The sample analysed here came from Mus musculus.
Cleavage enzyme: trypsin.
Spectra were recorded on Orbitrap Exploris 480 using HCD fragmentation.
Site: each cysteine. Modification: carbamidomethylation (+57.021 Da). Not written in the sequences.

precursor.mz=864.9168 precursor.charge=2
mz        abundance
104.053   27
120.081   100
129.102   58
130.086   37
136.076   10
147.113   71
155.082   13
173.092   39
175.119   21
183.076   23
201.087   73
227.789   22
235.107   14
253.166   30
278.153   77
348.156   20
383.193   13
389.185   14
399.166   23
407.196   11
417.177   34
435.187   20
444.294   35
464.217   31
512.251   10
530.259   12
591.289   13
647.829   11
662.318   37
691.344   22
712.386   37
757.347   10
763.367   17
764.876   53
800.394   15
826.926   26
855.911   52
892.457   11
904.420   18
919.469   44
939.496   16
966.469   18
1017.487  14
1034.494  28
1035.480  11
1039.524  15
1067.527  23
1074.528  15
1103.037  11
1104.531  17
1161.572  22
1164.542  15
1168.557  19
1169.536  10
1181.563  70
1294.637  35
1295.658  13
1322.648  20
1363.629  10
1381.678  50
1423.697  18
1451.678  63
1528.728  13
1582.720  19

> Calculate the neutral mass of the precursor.
1727.819 Da, from (m/z − 1.00728) × 2.

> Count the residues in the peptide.
15 residues.

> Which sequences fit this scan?
EAFSLFDRTPTGEMK
Certainty: near certain, 99%

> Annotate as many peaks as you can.
104.053 -> imm(M); 120.081 -> imm(F); 129.102 -> y1-H2O; 130.086 -> y1-NH3; 147.113 -> y1; 173.092 -> a2; 183.076 -> b2-H2O; 201.087 -> b2; 235.107 -> internal FS; 278.153 -> y2; 348.156 -> b3; 389.185 -> y3-H2O; 407.196 -> y3; 417.177 -> b4-H2O; 435.187 -> b4; 464.217 -> y4; 530.259 -> b5-H2O; 591.289 -> y10^2+; 647.829 -> y11^2+; 662.318 -> y6; 691.344 -> y12^2+; 763.367 -> y7; 764.876 -> y13^2+; 800.394 -> y14^2+; 855.911 -> p-H2O^2+; 919.469 -> y8; 966.469 -> b8; 1034.494 -> y9; 1164.542 -> y10-NH3; 1181.563 -> y10; 1294.637 -> y11; 1322.648 -> b12; 1381.678 -> y12; 1451.678 -> b13; 1582.720 -> b14

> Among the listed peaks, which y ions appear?
y1, y2, y3, y4, y6, y7, y8, y9, y10, y11, y12, y13 and y14.

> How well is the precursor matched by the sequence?
Calculated m/z: 864.9167; error: +0.1 ppm.